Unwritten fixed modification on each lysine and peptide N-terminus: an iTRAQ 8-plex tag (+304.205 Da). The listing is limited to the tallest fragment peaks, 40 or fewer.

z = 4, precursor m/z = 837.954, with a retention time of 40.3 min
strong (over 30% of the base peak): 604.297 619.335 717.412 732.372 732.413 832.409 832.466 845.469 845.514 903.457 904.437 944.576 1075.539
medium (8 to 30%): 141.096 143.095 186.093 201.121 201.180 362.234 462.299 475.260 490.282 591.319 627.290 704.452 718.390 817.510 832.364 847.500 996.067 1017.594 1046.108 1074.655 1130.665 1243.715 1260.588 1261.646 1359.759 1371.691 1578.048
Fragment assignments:
b1: 362.23
a2: 462.30
y4: 475.26
b2: 490.28
a3: 591.32
y5: 604.30
b3: 619.34
y6: 717.41
b4: 732.41
a5: 817.51
b5: 845.51
b6: 944.58
b13++: 996.07
b8: 1130.67
b9: 1243.72
What it could be: {"GQEILVEGIDKEAVGQTAANIEQATR": 0.90}
Theoretical neutral mass: 3347.8146 Da; Matched intensity: 46%; Cleavages seen: 12 of 25; Protein match: Large ribosomal subunit protein uL6 (rpl6, A0A097QTF7); Residues: 134-159; Species: Thermococcus eurythermalis; Order not fixed by the main ion series: E7-G8, D10-A13, V14-N20, Q23-R26

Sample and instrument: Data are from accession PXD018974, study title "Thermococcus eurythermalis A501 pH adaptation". Material from Thermococcus eurythermalis was analysed. The proteins were cleaved with trypsin. Which instrument? TripleTOF 5600.